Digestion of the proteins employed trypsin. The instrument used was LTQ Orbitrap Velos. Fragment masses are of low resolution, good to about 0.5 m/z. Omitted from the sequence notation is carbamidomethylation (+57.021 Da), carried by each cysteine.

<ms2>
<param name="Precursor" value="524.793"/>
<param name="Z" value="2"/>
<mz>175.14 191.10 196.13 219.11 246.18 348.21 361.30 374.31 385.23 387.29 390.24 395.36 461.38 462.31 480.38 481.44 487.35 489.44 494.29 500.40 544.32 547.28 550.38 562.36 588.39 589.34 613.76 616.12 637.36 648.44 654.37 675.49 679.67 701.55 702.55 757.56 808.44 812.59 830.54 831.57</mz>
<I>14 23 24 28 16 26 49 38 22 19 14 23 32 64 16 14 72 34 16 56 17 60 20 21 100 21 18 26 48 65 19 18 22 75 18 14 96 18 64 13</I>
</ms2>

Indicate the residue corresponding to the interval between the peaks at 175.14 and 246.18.
The interval measures 71.04 and matches alanine (A), residue mass 71.04.

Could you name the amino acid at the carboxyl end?
R (arginine).

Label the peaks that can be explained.
175.14 = y1, 246.18 = y2, 374.31 = y3, 487.35 = y4, 588.39 = y5, 701.55 = y6, 830.54 = y7, 489.44 = y8++, 219.11 = b2, 348.21 = b3, 461.38 = b4, 562.36 = b5, 675.49 = b6, 544.32 = b5-H2O, 191.10 = a2, 589.34 = y5 iso1, 702.55 = y6 iso1, 831.57 = y7 iso1

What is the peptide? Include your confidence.
AFELTLQAR, very high

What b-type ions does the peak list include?
b2, b3, b4, b5 and b6.